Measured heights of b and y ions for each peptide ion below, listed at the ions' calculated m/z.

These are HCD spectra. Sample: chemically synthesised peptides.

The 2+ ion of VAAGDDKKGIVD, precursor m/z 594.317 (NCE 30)
m/z 134.045 (I=10) y1,
m/z 171.113 (I=759) b2,
m/z 233.113 (I=210) y2,
m/z 242.150 (I=150) b3,
m/z 299.171 (I=20) b4,
m/z 387.721 (I=30) y7++,
m/z 393.211 (I=30) b8++,
m/z 414.198 (I=30) b5,
m/z 445.235 (I=30) y8++,
m/z 473.746 (I=210) y9++,
m/z 478.264 (I=130) b10++,
m/z 509.264 (I=999) y10++,
m/z 527.798 (I=160) b11++,
m/z 531.314 (I=60) y5,
m/z 544.783 (I=839) y11++,
m/z 659.409 (I=90) y6,
m/z 774.436 (I=90) y7,
m/z 785.415 (I=150) b8,
m/z 889.463 (I=80) y8,
m/z 946.484 (I=220) y9,
m/z 955.521 (I=210) b10,
m/z 1017.521 (I=330) y10,
m/z 1088.558 (I=80) y11

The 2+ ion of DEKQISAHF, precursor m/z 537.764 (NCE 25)
m/z 166.086 (I=60) y1,
m/z 245.077 (I=120) b2,
m/z 303.145 (I=330) y2,
m/z 373.172 (I=130) b3,
m/z 374.182 (I=120) y3,
m/z 415.730 (I=769) y7++,
m/z 455.225 (I=999) b8++,
m/z 461.214 (I=460) y4,
m/z 480.251 (I=979) y8++,
m/z 501.230 (I=210) b4,
m/z 574.298 (I=480) y5,
m/z 614.314 (I=180) b5,
m/z 701.346 (I=40) b6,
m/z 702.357 (I=549) y6,
m/z 772.384 (I=230) b7,
m/z 830.452 (I=190) y7,
m/z 909.442 (I=40) b8

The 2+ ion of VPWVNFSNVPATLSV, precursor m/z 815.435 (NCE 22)
m/z 118.086 (I=20) y1,
m/z 205.118 (I=180) y2,
m/z 318.202 (I=90) y3,
m/z 419.250 (I=60) y4,
m/z 482.276 (I=30) b4,
m/z 587.340 (I=599) y6,
m/z 686.408 (I=20) y7,
m/z 743.388 (I=60) b6,
m/z 800.451 (I=10) y8,
m/z 944.462 (I=100) b8,
m/z 1043.531 (I=999) b9,
m/z 1211.621 (I=110) b11,
m/z 1312.668 (I=120) b12,
m/z 1425.753 (I=50) b13

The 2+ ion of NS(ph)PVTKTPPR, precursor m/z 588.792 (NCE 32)
m/z 175.119 (I=130) y1,
m/z 272.172 (I=40) y2,
m/z 282.049 (I=70) b2,
m/z 350.211 (I=70) y6++,
m/z 369.224 (I=709) y3,
m/z 399.745 (I=30) y7++,
m/z 448.272 (I=999) y8++,
m/z 470.272 (I=609) y4,
m/z 478.170 (I=40) b4,
m/z 598.367 (I=330) y5,
m/z 699.415 (I=819) y6,
m/z 798.483 (I=270) y7,
m/z 895.536 (I=220) y8

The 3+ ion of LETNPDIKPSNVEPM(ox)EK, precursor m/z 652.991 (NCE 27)
m/z 147.113 (I=132) y1,
m/z 243.134 (I=367) b2,
m/z 276.155 (I=44) y2,
m/z 344.182 (I=59) b3,
m/z 456.245 (I=44) b8++,
m/z 458.225 (I=88) b4,
m/z 520.244 (I=206) y4,
m/z 523.745 (I=88) y9++,
m/z 587.792 (I=59) y10++,
m/z 644.334 (I=426) y11++,
m/z 649.286 (I=59) y5,
m/z 701.848 (I=44) y12++,
m/z 719.365 (I=29) b13++,
m/z 750.374 (I=999) y13++,
m/z 807.396 (I=220) y14++,
m/z 857.919 (I=500) y15++,
m/z 862.398 (I=59) y7,
m/z 922.441 (I=103) y16++,
m/z 949.430 (I=44) y8,
m/z 1046.482 (I=309) y9,
m/z 1174.577 (I=59) y10

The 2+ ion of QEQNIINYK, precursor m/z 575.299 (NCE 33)
m/z 147.113 (I=799) y1,
m/z 258.108 (I=170) b2,
m/z 310.176 (I=589) y2,
m/z 386.167 (I=50) b3,
m/z 424.219 (I=919) y3,
m/z 537.303 (I=999) y4,
m/z 650.387 (I=320) y5,
m/z 764.430 (I=470) y6,
m/z 892.489 (I=290) y7,
m/z 1021.531 (I=130) y8

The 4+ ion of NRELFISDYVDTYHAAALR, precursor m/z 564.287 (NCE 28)
m/z 175.119 (I=30) y1,
m/z 319.690 (I=50) y6++,
m/z 330.677 (I=30) b5++,
m/z 359.240 (I=40) y3,
m/z 387.219 (I=30) b6++,
m/z 400.194 (I=50) b3,
m/z 427.219 (I=20) y11+++,
m/z 430.277 (I=70) y4,
m/z 430.735 (I=40) b7++,
m/z 451.746 (I=80) y8++,
m/z 501.314 (I=130) y5,
m/z 509.259 (I=330) y9++,
m/z 513.278 (I=280) b4,
m/z 558.793 (I=410) y10++,
m/z 638.373 (I=180) y6,
m/z 640.325 (I=410) y11++,
m/z 660.346 (I=999) b5,
m/z 697.839 (I=290) y12++,
m/z 741.355 (I=709) y13++,
m/z 773.430 (I=220) b6,
m/z 797.897 (I=70) y14++,
m/z 801.437 (I=80) y7,
m/z 860.462 (I=20) b7,
m/z 902.484 (I=70) y8,
m/z 975.489 (I=110) b8,
m/z 1017.511 (I=180) y9,
m/z 1116.580 (I=30) y10,
m/z 1138.553 (I=20) b9